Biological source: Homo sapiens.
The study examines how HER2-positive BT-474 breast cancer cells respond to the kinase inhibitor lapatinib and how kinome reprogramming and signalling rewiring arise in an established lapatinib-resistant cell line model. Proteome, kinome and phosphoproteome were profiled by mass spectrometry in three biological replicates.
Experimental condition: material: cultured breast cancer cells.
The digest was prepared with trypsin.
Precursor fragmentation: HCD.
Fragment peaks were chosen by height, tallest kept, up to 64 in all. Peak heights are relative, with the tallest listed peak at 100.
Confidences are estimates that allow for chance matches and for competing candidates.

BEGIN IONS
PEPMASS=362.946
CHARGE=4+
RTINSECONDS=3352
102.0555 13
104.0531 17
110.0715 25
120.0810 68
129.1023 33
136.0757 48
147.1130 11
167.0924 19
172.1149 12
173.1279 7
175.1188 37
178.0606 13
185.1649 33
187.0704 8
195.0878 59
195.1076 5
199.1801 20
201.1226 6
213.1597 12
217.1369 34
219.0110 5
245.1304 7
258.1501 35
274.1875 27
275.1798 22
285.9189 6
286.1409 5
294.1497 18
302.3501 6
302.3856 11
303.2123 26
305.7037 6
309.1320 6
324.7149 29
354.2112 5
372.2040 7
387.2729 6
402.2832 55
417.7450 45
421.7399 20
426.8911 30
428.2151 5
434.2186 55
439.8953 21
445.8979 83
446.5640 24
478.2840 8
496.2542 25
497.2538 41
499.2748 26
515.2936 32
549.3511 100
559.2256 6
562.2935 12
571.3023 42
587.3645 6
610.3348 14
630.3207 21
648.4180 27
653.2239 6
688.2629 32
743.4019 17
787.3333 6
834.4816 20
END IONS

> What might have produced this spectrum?
LGHGSYGEVFKVR - 99%

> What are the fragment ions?
175.1188 y1, 274.1875 y2, 402.2832 y3, 549.3511 y4, 275.1798 y4^2, 648.4180 y5, 324.7149 y5^2, 834.4816 y7, 417.7450 y7^2, 499.2748 y8^2, 571.3023 y10^2, 426.8911 y11^3, 445.8979 y12^3, 562.2935 y10-18^2, 434.2186 b5-18, 167.0924 GH-28 internal, 187.0704 GE internal, 195.0878 GH internal, 286.1409 GEV internal, 102.0555 Imm-E, 110.0715 Imm-H, 120.0810 Imm-F, 136.0757 Imm-Y

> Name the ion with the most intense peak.
That's y4 at m/z 549.3511, in other words the last 4 residues (FKVR), charge 1+.

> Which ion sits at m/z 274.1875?
m/z 274.1875 is assigned as y2, that is, the last 2 residues (VR), charge 1+.